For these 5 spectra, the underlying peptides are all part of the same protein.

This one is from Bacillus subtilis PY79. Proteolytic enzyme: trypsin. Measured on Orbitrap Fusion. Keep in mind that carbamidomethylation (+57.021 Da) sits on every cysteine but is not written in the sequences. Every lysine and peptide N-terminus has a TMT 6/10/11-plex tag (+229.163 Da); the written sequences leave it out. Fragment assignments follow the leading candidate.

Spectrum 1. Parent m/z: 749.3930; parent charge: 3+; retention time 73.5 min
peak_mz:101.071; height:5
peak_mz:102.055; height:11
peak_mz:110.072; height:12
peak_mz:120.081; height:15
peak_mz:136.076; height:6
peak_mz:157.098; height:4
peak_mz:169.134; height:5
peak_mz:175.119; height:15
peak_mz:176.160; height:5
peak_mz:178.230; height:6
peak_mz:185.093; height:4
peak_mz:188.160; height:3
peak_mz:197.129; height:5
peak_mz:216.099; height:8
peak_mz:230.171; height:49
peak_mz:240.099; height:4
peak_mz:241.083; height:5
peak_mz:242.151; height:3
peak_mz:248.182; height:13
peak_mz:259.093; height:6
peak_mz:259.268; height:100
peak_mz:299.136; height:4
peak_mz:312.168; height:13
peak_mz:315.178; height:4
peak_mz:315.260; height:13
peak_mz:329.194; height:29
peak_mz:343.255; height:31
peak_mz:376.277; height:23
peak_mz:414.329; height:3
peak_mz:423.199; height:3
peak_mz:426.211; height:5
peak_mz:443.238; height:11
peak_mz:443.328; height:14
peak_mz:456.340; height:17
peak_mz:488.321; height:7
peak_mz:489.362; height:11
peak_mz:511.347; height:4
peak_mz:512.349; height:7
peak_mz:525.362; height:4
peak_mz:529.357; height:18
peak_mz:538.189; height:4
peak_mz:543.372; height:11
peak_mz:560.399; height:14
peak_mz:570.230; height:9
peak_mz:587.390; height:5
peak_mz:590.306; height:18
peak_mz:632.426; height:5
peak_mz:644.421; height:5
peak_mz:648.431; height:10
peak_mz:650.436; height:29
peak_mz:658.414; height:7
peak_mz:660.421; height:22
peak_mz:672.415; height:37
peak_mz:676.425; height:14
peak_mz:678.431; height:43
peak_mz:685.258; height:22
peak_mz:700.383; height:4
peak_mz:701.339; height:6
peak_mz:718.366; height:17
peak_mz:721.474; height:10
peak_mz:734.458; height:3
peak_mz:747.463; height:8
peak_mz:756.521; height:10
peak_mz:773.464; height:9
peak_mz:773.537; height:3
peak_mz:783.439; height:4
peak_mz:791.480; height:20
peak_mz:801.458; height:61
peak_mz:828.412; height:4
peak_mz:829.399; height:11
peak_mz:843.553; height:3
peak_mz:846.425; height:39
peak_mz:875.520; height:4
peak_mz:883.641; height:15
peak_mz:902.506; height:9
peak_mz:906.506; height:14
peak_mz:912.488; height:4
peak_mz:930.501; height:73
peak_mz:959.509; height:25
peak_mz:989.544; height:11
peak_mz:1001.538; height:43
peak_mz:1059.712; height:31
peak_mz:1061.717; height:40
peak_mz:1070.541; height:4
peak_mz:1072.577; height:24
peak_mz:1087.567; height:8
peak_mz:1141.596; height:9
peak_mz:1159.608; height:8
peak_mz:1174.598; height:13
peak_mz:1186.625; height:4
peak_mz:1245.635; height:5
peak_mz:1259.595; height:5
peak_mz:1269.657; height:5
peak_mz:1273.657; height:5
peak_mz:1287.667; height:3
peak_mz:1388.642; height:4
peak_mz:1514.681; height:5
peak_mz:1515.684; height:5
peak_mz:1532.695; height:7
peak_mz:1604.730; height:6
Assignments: 175.119 = y1 +R; 329.194 = y3 +PG; 443.238 = y4 +N; 590.306 = y5 +F; 718.366 = y6 +Q; 846.425 = y7 +Q; 959.509 = y8 +I; 1087.567 = y9 +Q; 1174.598 = y10 +S; 1245.635 = y11 +A; 343.255 = b1 +L; 456.340 = b2 +L; 543.372 = b3 +S; 672.415 = b4 +E; 801.458 = b5 +E; 930.501 = b6 +E; 1001.538 = b7 +A; 1072.577 = b8 +A; 1159.608 = b9 +S; 1287.667 = b10 +Q; 312.168 = y3-NH3; 426.211 = y4-NH3; 701.339 = y6-NH3; 829.399 = y7-NH3; 1070.541 = y9-NH3; 525.362 = b3-H2O; 912.488 = b6-H2O; 1141.596 = b9-H2O; 1269.657 = b10-H2O; 315.260 = a1; 644.421 = a4; 773.464 = a5; 902.506 = a6; 216.099 = SQ internal; 241.083 = EE-H2O internal; 242.151 = QI internal; 259.093 = EE internal; 101.071 = Q immonium; 102.055 = E immonium; 120.081 = F immonium; 230.171 = whole tag
Candidate sequences:
- LLSEEEAASQIQQFNPGR [99%]

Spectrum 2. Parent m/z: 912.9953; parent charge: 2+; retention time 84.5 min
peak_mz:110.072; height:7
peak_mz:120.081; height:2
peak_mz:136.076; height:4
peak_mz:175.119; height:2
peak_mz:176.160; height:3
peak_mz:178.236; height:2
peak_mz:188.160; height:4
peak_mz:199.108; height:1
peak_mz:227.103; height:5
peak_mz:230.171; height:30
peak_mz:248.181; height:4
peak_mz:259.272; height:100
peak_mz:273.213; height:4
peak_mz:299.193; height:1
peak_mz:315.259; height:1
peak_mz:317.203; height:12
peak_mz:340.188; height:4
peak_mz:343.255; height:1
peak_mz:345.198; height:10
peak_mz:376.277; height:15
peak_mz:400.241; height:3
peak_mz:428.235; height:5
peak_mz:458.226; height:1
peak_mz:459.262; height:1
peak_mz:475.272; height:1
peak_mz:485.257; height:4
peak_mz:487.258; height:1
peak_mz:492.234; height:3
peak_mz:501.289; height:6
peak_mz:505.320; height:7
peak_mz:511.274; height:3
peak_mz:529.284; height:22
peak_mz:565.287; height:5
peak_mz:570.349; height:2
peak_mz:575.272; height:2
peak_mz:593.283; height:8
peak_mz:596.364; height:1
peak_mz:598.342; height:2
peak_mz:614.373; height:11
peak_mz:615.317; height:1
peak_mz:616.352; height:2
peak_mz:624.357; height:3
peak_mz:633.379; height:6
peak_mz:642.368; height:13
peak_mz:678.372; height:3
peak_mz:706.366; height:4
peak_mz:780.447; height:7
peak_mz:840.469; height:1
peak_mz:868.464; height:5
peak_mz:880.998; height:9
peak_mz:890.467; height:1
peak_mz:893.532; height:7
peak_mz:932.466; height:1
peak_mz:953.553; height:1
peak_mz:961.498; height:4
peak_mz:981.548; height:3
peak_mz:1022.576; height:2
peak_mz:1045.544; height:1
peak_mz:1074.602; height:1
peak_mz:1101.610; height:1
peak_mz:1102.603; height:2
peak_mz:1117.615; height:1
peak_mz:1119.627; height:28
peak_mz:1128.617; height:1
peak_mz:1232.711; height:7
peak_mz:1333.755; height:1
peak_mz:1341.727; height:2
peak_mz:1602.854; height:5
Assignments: 376.277 = y1 +K; 505.320 = y2 +E; 633.379 = y3 +Q; 780.447 = y4 +F; 893.532 = y5 +L; 1022.576 = y6 +E; 1119.627 = y7 +P; 1232.711 = y8 +I; 1333.755 = y9 +T; 345.198 = b1 +D; 492.234 = b2 +M(+15.99); 593.283 = b3 +T; 706.366 = b4 +I; 932.466 = b6 +PE; 1045.544 = b7 +L; 616.352 = y3-NH3; 1101.610 = y7-H2O; 1102.603 = y7-NH3; 428.235 = b2-CH4SO; 529.284 = b3-CH4SO; 575.272 = b3-H2O; 642.368 = b4-CH4SO; 868.464 = b6-CH4SO; 981.548 = b7-CH4SO; 1128.617 = b8-CH4SO; 317.203 = a1; 565.287 = a3; 678.372 = a4; 880.998 = p-CH4SO^2; 340.188 = IPE internal; 487.258 = PELF internal; 615.317 = PELFQ internal; 120.081 = F immonium; 230.171 = whole tag
Candidate sequences:
- DM(+15.99)TIPELFQEK [99%]

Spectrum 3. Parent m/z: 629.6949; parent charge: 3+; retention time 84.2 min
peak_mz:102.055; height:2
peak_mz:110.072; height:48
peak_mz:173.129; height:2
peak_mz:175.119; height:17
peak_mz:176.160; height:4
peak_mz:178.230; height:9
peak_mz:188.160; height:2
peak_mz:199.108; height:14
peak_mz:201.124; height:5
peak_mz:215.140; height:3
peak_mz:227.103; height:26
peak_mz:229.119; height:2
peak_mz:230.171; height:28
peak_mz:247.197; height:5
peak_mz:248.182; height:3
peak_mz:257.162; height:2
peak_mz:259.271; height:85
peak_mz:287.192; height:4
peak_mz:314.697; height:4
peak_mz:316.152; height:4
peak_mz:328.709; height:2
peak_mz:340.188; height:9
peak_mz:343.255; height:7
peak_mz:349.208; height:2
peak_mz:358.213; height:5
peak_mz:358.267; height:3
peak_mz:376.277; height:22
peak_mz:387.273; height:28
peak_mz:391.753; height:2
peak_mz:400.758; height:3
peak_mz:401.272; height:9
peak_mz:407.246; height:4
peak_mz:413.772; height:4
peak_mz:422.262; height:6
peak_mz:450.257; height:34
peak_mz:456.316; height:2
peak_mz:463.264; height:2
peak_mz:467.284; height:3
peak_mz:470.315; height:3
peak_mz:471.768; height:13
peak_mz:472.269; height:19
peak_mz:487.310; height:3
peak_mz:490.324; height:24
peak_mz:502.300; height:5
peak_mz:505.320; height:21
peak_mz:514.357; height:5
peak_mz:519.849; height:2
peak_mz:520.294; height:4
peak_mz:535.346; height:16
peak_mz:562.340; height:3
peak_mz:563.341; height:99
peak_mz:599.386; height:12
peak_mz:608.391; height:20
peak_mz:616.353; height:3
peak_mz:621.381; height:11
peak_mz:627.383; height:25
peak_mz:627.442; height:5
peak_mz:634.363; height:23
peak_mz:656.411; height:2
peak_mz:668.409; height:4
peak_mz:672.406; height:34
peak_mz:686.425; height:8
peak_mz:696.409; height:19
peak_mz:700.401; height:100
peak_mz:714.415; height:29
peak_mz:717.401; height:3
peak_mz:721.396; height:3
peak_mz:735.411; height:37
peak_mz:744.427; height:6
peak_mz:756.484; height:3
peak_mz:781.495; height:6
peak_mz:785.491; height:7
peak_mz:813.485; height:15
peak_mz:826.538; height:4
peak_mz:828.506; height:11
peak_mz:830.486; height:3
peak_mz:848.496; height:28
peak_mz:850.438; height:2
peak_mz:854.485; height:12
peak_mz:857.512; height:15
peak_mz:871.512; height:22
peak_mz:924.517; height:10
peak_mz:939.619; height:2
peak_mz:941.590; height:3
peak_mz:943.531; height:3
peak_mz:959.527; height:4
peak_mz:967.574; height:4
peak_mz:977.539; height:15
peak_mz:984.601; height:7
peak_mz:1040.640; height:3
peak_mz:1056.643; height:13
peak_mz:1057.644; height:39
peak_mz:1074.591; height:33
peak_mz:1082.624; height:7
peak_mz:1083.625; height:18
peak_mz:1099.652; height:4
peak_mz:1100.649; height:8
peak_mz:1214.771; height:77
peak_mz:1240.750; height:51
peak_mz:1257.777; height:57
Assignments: 376.277 = y1 +K; 505.320 = y2 +E; 634.363 = y3 +E; 735.411 = y4 +T; 848.496 = y5 +L; 977.539 = y6 +E; 1074.591 = y7 +P; 287.192 = b1 +G; 450.257 = b2 +Y; 563.341 = b3 +L; 700.401 = b4 +H; 813.485 = b5 +L; 407.246 = b5^2; 520.294 = b7^2 +PE; 358.267 = y1-H2O; 487.310 = y2-H2O; 616.353 = y3-H2O; 717.401 = y4-H2O; 830.486 = y5-H2O; 959.527 = y6-H2O; 422.262 = a2; 535.346 = a3; 672.406 = a4; 785.491 = a5; 340.188 = LPE internal; 102.055 = E immonium; 110.072 = H immonium; 230.171 = whole tag
Candidate sequences:
- GYLHLPELTEEK [99%]

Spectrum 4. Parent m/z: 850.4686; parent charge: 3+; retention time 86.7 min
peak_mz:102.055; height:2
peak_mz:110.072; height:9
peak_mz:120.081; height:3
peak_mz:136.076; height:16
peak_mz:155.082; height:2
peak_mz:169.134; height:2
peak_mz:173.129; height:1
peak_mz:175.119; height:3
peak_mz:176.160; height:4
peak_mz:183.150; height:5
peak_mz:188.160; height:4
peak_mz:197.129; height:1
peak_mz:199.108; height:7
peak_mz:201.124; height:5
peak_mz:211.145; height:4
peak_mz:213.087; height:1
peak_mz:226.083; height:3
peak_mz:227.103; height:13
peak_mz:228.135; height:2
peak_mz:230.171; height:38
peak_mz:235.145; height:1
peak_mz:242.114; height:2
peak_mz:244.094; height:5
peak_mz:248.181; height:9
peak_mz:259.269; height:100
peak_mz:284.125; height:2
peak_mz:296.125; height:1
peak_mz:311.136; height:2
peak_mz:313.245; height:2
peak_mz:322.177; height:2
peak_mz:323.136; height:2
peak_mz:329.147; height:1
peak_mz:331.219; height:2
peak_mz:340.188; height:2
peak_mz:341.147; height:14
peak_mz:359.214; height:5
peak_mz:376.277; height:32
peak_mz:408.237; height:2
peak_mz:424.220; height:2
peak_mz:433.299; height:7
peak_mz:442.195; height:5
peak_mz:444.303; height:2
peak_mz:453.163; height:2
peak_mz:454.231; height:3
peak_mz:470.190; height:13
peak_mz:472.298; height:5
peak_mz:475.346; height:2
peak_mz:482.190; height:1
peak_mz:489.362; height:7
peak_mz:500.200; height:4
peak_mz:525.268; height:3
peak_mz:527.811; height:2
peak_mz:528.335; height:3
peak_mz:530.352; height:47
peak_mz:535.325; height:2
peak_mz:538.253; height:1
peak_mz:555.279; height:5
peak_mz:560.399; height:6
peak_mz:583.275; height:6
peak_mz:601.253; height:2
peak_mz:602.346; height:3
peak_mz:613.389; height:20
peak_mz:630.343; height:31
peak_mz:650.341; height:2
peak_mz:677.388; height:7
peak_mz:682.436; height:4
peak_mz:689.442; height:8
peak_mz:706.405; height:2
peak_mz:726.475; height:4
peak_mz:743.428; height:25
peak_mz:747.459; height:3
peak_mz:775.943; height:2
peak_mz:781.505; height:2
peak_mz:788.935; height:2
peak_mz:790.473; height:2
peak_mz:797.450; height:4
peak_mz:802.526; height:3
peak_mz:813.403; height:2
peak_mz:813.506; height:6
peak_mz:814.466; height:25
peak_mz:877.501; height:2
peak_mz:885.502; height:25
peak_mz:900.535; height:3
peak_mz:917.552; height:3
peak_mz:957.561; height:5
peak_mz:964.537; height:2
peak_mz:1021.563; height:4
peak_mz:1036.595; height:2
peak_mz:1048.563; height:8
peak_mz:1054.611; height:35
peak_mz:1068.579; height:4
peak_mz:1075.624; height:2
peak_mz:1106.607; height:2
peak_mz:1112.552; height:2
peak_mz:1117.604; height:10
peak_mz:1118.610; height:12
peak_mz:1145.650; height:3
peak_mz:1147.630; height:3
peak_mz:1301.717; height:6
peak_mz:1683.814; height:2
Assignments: 376.277 = y1 +K; 489.362 = y2 +L; 560.399 = y3 +A; 689.442 = y4 +E; 802.526 = y5 +I; 917.552 = y6 +D; 1075.624 = y8 +SA; 1301.717 = y10 +PE; 630.343 = b5; 743.428 = b6 +I; 814.466 = b7 +A; 885.502 = b8 +A; 1048.563 = b9 +Y; 1147.630 = b10 +V; 900.535 = y6-NH3; 602.346 = a5; 500.200 = PESAD internal; 102.055 = E immonium; 136.076 = Y immonium; 230.171 = whole tag
Candidate sequences:
- GGNTAIAAYVTPESADIEALK [99%]

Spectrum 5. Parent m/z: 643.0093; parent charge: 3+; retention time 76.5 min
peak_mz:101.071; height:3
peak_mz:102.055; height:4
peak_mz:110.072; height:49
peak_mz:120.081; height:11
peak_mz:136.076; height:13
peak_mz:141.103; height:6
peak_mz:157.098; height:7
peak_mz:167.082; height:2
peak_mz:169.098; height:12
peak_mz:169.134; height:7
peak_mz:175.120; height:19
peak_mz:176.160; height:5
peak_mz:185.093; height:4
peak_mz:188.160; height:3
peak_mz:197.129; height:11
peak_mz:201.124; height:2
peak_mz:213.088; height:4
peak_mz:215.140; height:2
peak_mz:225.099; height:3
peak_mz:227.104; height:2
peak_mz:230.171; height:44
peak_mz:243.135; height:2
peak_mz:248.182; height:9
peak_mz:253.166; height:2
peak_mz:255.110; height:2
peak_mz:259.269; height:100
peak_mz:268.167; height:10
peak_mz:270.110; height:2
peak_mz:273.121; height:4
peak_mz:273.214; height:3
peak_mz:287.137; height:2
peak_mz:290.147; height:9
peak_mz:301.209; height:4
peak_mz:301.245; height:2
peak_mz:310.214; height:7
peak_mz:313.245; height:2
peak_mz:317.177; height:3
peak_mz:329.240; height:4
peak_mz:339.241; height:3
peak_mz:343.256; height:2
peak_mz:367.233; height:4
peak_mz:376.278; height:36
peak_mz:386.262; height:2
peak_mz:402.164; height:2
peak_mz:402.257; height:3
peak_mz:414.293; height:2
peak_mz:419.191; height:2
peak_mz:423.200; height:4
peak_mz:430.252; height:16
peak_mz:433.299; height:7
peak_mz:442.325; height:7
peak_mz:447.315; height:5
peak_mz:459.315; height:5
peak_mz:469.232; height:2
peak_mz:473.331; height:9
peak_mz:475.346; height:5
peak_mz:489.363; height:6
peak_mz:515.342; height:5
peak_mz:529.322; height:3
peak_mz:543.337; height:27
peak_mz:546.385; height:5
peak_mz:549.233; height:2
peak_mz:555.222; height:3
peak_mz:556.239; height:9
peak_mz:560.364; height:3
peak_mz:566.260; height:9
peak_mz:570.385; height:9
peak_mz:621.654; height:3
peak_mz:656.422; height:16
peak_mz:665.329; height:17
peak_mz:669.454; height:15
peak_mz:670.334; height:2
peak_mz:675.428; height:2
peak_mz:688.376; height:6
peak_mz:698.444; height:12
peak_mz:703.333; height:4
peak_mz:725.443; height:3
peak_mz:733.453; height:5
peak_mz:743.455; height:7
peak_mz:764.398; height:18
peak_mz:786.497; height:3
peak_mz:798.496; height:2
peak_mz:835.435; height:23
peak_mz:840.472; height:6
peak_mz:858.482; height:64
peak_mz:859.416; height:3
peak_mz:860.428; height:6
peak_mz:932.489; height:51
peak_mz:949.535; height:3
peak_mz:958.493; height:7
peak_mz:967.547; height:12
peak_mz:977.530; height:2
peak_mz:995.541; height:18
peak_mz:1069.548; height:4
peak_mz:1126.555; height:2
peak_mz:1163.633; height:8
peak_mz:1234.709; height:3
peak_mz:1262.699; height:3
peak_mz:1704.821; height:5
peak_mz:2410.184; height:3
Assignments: 175.120 = y1 +R; 290.147 = y2 +D; 419.191 = y3 +E; 566.260 = y4 +F; 665.329 = y5 +V; 764.398 = y6 +V; 835.435 = y7 +A; 932.489 = y8 +P; 1069.548 = y9 +H; 301.209 = b1 +A; 430.252 = b2 +E; 543.337 = b3 +L; 656.422 = b4 +L; 743.455 = b5 +S; 858.482 = b6 +D; 995.541 = b7 +H; 1163.633 = b9 +PA; 1262.699 = b10 +V; 273.121 = y2-NH3; 402.164 = y3-NH3; 549.233 = y4-NH3; 725.443 = b5-H2O; 840.472 = b6-H2O; 977.530 = b7-H2O; 273.214 = a1; 402.257 = a2; 515.342 = a3; 967.547 = a7; 1234.709 = a10; 141.103 = PA-CO internal; 169.098 = PA internal; 201.124 = LS internal; 215.140 = EL-CO internal; 243.135 = EL internal; 268.167 = PAV internal; 367.233 = PAVV internal; 102.055 = E immonium; 110.072 = H immonium; 120.081 = F immonium; 230.171 = whole tag
Candidate sequences:
- AELLSDHPAVVFEDR [99%]

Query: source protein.
Surfactin synthase subunit 1 (srfAA, P27206).